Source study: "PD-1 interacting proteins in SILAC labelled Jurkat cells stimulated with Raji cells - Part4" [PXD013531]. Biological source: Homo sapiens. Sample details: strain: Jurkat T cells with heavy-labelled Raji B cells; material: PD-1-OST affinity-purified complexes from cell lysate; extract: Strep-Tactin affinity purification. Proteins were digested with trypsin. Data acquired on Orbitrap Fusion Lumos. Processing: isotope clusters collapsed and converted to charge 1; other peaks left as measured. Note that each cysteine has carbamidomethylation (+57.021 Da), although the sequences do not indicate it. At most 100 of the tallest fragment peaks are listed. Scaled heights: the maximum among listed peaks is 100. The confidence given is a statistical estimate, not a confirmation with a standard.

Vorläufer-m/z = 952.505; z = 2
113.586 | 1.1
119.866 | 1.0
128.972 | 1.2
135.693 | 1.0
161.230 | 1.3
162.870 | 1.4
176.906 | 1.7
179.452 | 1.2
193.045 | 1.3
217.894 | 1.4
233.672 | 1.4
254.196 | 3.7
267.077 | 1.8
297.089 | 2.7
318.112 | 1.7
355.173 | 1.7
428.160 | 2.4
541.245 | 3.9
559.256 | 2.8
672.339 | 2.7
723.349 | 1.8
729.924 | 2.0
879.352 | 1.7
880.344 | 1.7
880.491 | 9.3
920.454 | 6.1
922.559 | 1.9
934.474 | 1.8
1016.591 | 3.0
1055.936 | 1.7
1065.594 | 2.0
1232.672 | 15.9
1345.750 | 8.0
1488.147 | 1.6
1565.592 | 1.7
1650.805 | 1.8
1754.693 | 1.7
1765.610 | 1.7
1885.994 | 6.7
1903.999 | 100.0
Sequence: EGMQLISEK[+8.0142]PETEAVVK[+8.0142]
P(correct): 90%
Elemental formula: C69[13C]12H138N16[15N]4O29S; Theoretical neutral mass: 1902.9943 Da; Intensity explained: 75%; Precursor neutral mass: 1902.995 Da; Order not shown by the fragments: E1-M3, S7-E8, P10-V15, V16-K17
Peak annotations: y2 (254.196); b3 (318.112); b4-H2O (428.160); b5-H2O (541.245); b5 (559.256); b6 (672.339); y13^2+ (729.924); y8 (880.491); y9 (1016.591); y11 (1232.672); y12 (1345.750); b15 (1650.805); precursor (1903.999)